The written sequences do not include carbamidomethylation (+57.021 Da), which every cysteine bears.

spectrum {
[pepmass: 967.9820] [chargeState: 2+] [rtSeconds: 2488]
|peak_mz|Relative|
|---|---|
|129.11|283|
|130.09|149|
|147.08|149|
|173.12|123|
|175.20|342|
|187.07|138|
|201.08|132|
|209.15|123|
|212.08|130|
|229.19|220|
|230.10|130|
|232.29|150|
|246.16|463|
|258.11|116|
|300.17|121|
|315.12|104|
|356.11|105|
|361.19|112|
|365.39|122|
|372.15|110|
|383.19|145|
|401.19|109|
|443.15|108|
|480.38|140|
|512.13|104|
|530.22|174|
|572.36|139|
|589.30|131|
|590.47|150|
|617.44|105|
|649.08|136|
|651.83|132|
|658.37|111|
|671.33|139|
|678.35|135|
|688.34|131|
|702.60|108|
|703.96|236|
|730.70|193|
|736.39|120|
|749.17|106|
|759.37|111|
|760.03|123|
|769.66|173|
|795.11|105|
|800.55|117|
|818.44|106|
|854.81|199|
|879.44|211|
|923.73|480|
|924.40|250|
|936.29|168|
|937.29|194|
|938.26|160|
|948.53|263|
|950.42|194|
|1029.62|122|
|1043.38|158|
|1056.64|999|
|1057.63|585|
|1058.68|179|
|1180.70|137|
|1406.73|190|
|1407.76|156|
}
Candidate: VEATQPEHVQQVLDDAR
Match confidence: 99%
Modifications: none | Molecular formula: C81H131N25O30 | Theoretical neutral mass: 1933.9494 Da | Bonds covered: 10 of 16 | Species: Mycolicibacterium smegmatis | Observed mass: 1933.949 Da | Order taken from the database: V1-E2, P6-E7, H8-Q11, L13-D14
Peak assignments: [(246.16, "y2"), (175.20, "y1"), (703.96, "y12^2+"), (229.19, "b2"), (1406.73, "y12"), (1407.76, "y12 iso1"), (383.19, "b4-H2O"), (671.33, "y6-NH3"), (1180.70, "y10"), (201.08, "a2"), (688.34, "y6"), (589.30, "y5"), (300.17, "b3"), (361.19, "y3"), (401.19, "b4"), (818.44, "y14^2+")]

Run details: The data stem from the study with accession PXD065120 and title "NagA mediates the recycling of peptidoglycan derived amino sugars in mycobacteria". The material is from Mycolicibacterium smegmatis. Sample details: material: whole cells; medium: Middlebrook 7H9; time: mid-exponential phase (OD600 0.8); genotype: nagA deletion mutant. The digest was prepared with trypsin. What were the spectra measured on? Orbitrap Fusion. Expect fragment mass errors of up to 0.5 m/z.